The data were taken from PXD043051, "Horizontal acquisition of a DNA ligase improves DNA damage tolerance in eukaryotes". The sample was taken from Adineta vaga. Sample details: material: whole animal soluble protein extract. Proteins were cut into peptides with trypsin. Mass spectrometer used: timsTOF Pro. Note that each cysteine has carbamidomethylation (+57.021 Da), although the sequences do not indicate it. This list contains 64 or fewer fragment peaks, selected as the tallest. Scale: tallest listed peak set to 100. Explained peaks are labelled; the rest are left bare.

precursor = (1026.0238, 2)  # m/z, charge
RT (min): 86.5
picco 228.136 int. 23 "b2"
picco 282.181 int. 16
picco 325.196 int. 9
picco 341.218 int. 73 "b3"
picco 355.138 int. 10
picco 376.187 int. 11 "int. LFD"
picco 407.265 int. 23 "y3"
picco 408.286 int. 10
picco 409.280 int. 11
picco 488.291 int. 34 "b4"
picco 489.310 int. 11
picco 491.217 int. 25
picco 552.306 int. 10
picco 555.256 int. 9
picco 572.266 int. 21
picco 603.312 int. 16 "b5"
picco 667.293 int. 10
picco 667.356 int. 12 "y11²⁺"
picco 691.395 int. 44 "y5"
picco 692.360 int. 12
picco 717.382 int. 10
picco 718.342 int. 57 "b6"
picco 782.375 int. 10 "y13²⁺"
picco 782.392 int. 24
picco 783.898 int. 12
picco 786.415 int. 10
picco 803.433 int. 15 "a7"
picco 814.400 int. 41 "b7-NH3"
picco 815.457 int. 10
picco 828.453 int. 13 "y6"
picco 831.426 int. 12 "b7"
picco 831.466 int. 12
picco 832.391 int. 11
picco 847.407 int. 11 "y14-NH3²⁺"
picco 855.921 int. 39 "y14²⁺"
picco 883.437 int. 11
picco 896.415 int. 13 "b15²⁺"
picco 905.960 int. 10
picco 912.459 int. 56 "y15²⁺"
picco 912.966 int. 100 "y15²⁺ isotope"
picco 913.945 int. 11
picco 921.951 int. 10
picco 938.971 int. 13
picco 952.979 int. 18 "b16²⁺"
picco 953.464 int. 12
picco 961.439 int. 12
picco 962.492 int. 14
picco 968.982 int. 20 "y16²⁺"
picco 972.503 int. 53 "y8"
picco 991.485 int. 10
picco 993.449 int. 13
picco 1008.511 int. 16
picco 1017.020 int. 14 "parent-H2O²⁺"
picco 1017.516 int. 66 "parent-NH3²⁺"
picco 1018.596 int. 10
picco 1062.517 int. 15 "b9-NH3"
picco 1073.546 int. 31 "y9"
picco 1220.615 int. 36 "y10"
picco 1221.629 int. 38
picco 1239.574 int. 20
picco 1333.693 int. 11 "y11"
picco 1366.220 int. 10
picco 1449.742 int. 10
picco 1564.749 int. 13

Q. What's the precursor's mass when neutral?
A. 2050.033 Da = 2 × (m/z − 1.00728).

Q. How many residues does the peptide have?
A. It contains 17 residues.

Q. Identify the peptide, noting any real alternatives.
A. NLLFDDIFTGSHHFFLK
Probability correct: 0.99

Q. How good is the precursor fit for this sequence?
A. From the calculated m/z, 1026.0229, an error of +0.9 ppm follows.

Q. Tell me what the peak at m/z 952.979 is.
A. m/z: 952.979 | Ion: b16²⁺ | Description: the first 16 residues (NLLFDDIFTGSHHFFL), charge 2+

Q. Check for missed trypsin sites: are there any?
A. None were missed.